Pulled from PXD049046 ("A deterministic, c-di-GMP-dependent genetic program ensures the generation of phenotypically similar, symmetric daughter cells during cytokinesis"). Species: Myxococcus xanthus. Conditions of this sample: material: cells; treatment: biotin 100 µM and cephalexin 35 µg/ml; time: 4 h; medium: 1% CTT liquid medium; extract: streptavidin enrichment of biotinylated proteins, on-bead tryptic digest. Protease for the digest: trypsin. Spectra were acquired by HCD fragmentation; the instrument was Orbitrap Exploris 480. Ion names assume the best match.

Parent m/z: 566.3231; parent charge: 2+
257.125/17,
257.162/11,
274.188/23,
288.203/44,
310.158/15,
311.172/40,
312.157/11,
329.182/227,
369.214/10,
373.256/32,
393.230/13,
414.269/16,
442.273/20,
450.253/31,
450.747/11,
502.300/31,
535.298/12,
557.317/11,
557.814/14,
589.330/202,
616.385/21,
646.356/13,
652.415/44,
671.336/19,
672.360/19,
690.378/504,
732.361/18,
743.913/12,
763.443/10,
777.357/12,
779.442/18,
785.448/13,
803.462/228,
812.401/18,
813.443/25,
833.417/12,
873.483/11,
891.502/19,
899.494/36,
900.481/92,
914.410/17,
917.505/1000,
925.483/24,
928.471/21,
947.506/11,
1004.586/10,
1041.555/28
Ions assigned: 274.188 -> y2 +VR, 373.256 -> y3 +V, 502.300 -> y4 +E, 589.330 -> y5 +S, 690.378 -> y6 +T, 803.462 -> y7 +L, 917.505 -> y8 +N, 329.182 -> b3 +TIN, 257.162 -> y2-NH3, 785.448 -> y7-H2O, 393.230 -> y7-H2O²⁺, 899.494 -> y8-H2O, 900.481 -> y8-NH3, 450.253 -> y8-H2O²⁺, 450.747 -> y8-NH3²⁺, 311.172 -> b3-H2O, 312.157 -> b3-NH3, 557.317 -> precursor-H2O²⁺, 557.814 -> precursor-NH3²⁺
Candidate: TINLTSEVVR [very high, 99%]
Mods: none
Molecular formula: C48H86N14O17
From protein: DUF6484 domain-containing protein (MXAN_2094, Q1DAK1)
Neutral mass: 1130.632 Da
Order not fixed by the main ion series: T1-I2, V9-R10